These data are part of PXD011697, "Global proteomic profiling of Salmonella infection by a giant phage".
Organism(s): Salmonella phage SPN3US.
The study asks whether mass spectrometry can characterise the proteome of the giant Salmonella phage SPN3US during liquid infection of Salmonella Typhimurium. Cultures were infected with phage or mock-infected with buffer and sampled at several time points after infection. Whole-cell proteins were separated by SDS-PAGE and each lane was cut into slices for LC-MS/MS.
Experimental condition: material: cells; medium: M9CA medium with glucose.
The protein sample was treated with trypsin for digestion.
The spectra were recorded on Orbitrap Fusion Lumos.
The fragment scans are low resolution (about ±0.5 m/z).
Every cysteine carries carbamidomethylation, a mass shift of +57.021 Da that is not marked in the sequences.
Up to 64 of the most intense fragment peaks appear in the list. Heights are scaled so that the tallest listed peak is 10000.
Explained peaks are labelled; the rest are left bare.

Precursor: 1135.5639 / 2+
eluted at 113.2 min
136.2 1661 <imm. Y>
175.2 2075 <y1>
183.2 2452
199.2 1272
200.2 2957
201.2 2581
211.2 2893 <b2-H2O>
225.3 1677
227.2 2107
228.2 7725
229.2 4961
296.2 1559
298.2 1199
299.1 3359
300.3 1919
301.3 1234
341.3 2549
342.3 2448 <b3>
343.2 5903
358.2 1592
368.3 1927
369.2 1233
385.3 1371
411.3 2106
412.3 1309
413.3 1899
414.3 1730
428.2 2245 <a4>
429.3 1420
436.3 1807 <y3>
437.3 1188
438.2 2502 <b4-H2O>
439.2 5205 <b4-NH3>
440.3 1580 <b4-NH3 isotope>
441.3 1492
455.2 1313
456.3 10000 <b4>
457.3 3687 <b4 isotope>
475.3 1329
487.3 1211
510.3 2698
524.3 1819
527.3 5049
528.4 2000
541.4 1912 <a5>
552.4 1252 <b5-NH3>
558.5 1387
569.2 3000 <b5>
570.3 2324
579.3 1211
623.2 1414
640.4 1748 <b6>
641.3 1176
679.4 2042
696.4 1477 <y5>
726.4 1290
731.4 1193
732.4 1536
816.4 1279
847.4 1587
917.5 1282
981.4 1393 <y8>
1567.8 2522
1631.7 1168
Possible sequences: {"IDINIAPLFEYADVLM(ox)CTR": 0.99}
Calculated monoisotopic mass: 2269.1123 Da | Backbone bonds with an ion: 8 of 18 | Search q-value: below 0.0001 | Residues whose order the peaks leave open: I1-I3, P7-Y11, A12-V14, L15-M16, C17-T18